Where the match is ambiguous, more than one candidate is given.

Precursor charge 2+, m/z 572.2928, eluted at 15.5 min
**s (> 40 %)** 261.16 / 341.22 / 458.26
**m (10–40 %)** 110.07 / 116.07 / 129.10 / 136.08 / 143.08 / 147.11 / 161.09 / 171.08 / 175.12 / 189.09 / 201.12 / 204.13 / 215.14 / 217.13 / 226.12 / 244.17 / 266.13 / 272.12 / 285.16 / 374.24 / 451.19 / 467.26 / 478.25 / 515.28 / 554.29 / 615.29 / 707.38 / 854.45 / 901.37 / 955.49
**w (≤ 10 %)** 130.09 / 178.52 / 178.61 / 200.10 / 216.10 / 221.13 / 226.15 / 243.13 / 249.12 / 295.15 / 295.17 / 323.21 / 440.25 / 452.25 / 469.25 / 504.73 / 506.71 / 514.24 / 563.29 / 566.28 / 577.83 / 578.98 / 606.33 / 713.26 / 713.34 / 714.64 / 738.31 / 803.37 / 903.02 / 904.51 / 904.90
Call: STTFTHQPPK
P(correct): 99%
Molecular formula: C51H78N14O16; Calculated mass: 1142.5720 Da; Precursor error: -0.9 ppm; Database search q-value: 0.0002; Protein: Gluconate transport-inducing protein (A0A0F7SJD5); Taxon: Phaffia rhodozyma; Neutral mass: 1142.571 Da; Order taken from the database: S1-T2, H6-Q7
Fragment ions: H immonium = 110.07; y1-H2O = 129.10; y1-NH3 = 130.09; y1 = 147.11; a2 = 161.09; b2-H2O = 171.08; b2 = 189.09; y2-H2O = 226.15; y2 = 244.17; b3-H2O = 272.12; y3-H2O = 323.21; y3 = 341.22; y4-NH3 = 452.25; y8-H2O²⁺ = 469.25; y8²⁺ = 478.25; internal FTHQ = 514.24; prec-H2O²⁺ = 563.29; y5 = 606.33; y6 = 707.38; b7 = 803.37; y7 = 854.45; y8 = 955.49

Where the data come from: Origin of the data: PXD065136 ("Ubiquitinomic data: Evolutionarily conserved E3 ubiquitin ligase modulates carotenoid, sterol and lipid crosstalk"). Material from Phaffia rhodozyma was analysed. Experimental condition: strain: CBS 6938; genotype: wild type; material: cells; time: 12 h culture; extract: K-ε-GG ubiquitin remnant peptide enrichment. Proteolysis was carried out with trypsin. Tandem mass spectra were obtained on Q Exactive HF-X by means of HCD fragmentation.